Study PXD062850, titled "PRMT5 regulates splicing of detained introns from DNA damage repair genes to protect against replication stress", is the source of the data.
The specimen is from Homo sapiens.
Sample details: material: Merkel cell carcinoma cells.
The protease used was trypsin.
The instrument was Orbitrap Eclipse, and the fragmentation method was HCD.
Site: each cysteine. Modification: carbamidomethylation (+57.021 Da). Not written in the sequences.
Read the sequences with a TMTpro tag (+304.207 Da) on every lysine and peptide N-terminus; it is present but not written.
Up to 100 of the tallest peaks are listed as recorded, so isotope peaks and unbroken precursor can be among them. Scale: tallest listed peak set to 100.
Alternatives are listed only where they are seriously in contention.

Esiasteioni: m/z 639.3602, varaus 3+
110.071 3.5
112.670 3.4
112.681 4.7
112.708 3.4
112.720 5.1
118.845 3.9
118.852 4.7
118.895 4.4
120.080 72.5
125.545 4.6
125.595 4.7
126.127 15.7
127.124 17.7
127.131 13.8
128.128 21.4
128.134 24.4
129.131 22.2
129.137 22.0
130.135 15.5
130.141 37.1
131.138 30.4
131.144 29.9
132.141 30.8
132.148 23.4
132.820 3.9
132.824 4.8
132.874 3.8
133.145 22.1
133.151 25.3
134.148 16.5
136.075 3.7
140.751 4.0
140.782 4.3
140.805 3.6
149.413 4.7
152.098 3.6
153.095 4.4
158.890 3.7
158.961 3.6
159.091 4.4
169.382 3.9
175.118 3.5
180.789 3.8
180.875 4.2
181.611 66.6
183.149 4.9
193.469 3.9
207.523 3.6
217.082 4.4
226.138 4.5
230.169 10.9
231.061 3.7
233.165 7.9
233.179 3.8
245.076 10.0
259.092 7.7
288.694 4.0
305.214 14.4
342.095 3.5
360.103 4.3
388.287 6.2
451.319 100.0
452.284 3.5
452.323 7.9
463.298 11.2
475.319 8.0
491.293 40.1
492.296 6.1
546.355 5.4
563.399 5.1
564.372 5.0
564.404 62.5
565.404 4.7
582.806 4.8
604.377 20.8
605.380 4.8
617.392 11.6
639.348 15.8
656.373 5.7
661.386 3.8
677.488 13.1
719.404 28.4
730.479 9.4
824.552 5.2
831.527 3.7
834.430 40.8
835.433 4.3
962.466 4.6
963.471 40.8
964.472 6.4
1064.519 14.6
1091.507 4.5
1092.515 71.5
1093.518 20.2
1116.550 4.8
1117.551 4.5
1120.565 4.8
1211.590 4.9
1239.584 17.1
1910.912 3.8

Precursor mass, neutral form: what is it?
It comes to 1915.059 Da, via (m/z − 1.00728) × 3.

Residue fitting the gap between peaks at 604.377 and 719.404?
gap=115.027; residue=aspartate (D); residue mass=115.027

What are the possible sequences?
WIDDEEFLIK
Assignment confidence: confident
Competing matches: none found

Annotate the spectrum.
120.080 is F immonium, 126.127 is reporter, 127.124 is reporter, 127.131 is reporter, 128.128 is reporter, 128.134 is reporter, 129.131 is reporter, 129.137 is reporter, 130.135 is reporter, 130.141 is reporter, 131.138 is reporter, 131.144 is reporter, 132.141 is reporter, 132.148 is reporter, 133.145 is reporter, 133.151 is reporter, 134.148 is reporter, 159.091 is W immonium, 217.082 is int DE-CO, 231.061 is int DD, 245.076 is int DE, 259.092 is int EE, 305.214 is whole tag, 342.095 is int DDE-H2O, 360.103 is int DDE, 451.319 is y1, 452.323 is y1 isotope, 463.298 is a1, 491.293 is b1, 492.296 is b1 isotope, 564.404 is y2, 565.404 is y2 isotope, 604.377 is b2, 605.380 is b2 isotope, 677.488 is y3, 719.404 is b3, 824.552 is y4, 834.430 is b4, 835.433 is b4 isotope, 963.471 is b5, 964.472 is b5 isotope, 1064.519 is a6, 1092.515 is b6, 1093.518 is b6 isotope, 1211.590 is a7, 1239.584 is b7

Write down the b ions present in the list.
b1, b2, b3, b4, b5, b6 and b7.

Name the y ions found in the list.
y1, y2, y3 and y4.

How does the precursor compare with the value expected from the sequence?
The calculated value is m/z 639.3602, and the resulting error is 0.0 ppm.

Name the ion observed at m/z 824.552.
m/z 824.552 is due to y4, that is, the last 4 residues (FLIK), charge 1+.